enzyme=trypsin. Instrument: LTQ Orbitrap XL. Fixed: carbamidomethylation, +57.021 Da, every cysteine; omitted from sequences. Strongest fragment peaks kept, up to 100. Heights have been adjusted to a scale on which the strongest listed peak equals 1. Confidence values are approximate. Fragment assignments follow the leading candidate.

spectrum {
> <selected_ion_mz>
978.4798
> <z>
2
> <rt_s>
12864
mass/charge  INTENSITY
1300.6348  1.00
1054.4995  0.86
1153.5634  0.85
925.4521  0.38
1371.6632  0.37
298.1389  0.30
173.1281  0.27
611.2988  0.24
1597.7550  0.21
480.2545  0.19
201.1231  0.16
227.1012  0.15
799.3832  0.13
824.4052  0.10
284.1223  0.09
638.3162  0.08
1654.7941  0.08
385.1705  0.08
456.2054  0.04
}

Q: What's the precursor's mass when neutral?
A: Multiplying (m/z − 1.00728) by 2 gives a neutral mass of 1954.945 Da.

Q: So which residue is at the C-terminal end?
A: It is arginine (R).

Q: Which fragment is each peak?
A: y4 (480.2545) | y5 (611.2988) | y7 (824.4052) | y8 (925.4521) | y9 (1054.4995) | y10 (1153.5634) | y11 (1300.6348) | y12 (1371.6632) | y14 (1597.7550) | y14^2 (799.3832) | y15 (1654.7941) | b2 (201.1231) | b7-18 (638.3162) | a2 (173.1281) | int PE (227.1012) | int GPE (284.1223) | int PEA (298.1389) | int TGPE (385.1705)

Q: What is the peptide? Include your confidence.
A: SITGPEAFVETNVMGTFR
Probability: 0.99
Next best: none close

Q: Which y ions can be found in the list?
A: y4, y5, y7, y8, y9, y10, y11, y12, y14 and y15.

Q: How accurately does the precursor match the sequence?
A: Theory gives m/z 978.4802; the error is then -0.4 ppm.